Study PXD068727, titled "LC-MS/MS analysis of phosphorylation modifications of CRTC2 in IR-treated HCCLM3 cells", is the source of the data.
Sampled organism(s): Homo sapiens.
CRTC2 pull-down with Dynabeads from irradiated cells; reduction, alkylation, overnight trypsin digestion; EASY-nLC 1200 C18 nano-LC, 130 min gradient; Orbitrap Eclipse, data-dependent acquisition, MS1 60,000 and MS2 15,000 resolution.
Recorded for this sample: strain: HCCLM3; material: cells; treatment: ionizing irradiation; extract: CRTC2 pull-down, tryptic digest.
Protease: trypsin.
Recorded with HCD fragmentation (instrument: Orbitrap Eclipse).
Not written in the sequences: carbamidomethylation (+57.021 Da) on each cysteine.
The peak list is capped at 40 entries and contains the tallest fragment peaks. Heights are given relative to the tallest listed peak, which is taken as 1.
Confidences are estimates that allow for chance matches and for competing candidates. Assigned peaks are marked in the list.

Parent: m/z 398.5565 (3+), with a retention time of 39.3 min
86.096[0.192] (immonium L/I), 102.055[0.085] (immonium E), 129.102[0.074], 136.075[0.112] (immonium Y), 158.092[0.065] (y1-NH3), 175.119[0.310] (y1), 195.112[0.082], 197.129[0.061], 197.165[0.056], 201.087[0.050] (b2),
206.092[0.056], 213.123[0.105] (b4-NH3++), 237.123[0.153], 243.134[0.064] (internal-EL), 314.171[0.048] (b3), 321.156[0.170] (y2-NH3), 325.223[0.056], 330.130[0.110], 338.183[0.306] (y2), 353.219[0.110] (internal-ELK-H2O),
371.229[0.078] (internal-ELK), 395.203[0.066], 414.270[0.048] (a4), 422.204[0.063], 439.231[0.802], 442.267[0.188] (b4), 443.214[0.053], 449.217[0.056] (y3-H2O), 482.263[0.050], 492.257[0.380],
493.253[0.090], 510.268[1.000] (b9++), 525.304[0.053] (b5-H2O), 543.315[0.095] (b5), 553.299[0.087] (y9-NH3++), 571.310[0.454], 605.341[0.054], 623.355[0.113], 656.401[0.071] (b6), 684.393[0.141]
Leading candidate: AELKTIAEYR
Assignment confidence: 0.99
Other contenders: -
Modifications: none; Formula: C53H88N14O17; Calculated mass: 1192.6452 Da; Explained intensity: 53%; Backbone bonds with an ion: 7 of 9; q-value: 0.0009; Species: Homo sapiens; Precursor neutral mass: 1192.648 Da; Stretches of unproven order: A1-E2, A7-E8